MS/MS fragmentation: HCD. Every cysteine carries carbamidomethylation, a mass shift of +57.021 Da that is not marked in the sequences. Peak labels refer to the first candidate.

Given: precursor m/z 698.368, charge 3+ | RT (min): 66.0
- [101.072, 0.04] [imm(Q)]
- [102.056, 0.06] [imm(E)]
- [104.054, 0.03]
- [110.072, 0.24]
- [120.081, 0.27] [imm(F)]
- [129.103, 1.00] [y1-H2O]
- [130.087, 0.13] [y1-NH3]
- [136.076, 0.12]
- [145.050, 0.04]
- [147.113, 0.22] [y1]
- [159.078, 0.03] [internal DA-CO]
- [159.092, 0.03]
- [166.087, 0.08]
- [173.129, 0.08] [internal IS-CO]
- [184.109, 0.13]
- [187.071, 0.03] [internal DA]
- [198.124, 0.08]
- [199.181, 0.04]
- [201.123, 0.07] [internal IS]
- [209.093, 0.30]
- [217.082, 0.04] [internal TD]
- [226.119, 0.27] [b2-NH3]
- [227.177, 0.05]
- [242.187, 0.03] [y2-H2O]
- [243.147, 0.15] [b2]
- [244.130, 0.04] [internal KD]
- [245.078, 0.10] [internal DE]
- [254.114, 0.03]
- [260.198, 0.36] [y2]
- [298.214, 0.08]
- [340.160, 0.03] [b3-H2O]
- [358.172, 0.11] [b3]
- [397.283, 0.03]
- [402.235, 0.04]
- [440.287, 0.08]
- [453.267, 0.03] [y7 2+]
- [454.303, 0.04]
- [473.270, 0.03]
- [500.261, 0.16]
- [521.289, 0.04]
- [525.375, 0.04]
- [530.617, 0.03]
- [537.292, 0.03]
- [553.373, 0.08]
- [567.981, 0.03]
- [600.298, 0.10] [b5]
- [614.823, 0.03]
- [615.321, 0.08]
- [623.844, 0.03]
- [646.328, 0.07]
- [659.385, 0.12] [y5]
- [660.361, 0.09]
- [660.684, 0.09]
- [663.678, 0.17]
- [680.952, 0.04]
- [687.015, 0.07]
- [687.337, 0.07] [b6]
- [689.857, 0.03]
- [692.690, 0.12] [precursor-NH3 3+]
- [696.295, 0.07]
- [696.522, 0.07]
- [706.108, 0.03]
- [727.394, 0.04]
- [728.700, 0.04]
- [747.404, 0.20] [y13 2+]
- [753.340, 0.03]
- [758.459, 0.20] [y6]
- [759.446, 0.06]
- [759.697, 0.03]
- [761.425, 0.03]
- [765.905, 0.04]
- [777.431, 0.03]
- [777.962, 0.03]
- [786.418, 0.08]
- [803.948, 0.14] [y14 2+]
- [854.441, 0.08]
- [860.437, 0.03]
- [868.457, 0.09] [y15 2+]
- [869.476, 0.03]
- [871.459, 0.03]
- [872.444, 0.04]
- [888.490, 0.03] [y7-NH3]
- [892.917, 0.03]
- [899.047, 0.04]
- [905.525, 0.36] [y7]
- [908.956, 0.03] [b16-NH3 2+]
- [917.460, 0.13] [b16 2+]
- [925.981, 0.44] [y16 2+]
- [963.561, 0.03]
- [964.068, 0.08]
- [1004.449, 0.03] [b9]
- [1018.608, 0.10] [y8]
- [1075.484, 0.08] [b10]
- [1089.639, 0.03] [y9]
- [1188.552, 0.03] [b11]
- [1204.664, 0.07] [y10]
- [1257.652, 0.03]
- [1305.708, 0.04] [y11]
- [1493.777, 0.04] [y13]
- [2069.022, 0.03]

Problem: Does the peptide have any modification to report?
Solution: No modifications to list.

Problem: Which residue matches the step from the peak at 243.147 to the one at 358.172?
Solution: The residue mass of aspartate (D) is 115.027, which matches the gap of 115.025.

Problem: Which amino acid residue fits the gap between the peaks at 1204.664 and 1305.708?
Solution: The separation is 101.044, consistent with threonine (T) at residue mass 101.048.

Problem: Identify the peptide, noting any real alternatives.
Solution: NKDEISTTDAIFVQRDLK, almost certain, 99%

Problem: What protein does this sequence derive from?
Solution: Plasminogen activator inhibitor 1 (SERPINE1, P05121), residues 110 to 127.

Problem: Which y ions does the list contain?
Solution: y1, y2, y5, y6, y7, y8, y9, y10, y11, y13, y14, y15 and y16.

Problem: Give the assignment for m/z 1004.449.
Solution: For m/z 1004.449, the assignment is b9: the first 9 residues (NKDEISTTD), charge 1+.

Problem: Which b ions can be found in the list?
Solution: b2, b3, b5, b6, b9, b10, b11 and b16.